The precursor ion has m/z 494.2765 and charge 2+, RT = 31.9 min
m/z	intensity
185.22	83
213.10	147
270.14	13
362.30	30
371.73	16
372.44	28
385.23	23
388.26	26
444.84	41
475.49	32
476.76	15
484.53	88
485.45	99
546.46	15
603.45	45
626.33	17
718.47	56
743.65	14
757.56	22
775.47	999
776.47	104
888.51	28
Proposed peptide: VLGN(deam)GALTNK
Confidence: 99%
Mods: deamidation on N4; Intensity explained: 90%; Bond coverage: 6 of 9; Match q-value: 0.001; Source protein: Large ribosomal subunit protein uL15 (rplO, Q8A495); Taxon: Bacteroides thetaiotaomicron; Measured neutral mass: 986.538 Da
Assigned peaks: 185.22 is a2; 213.10 is b2; 362.30 is y3; 385.23 is b4; 388.26 is y8^2; 444.84 is y9^2; 475.49 is y4; 485.45 is precursor-18^2; 603.45 is y6; 626.33 is b7; 718.47 is y7; 757.56 is y8-18; 775.47 is y8; 776.47 is y8 M+1; 888.51 is y9

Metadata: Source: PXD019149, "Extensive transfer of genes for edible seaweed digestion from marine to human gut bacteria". Species of origin: Bacteroides thetaiotaomicron. Experimental condition: strain: 3731. The digestion used trypsin. Fragment spectra were generated by CID and measured on LTQ Orbitrap Classic. Expect fragment mass errors of up to 0.5 m/z.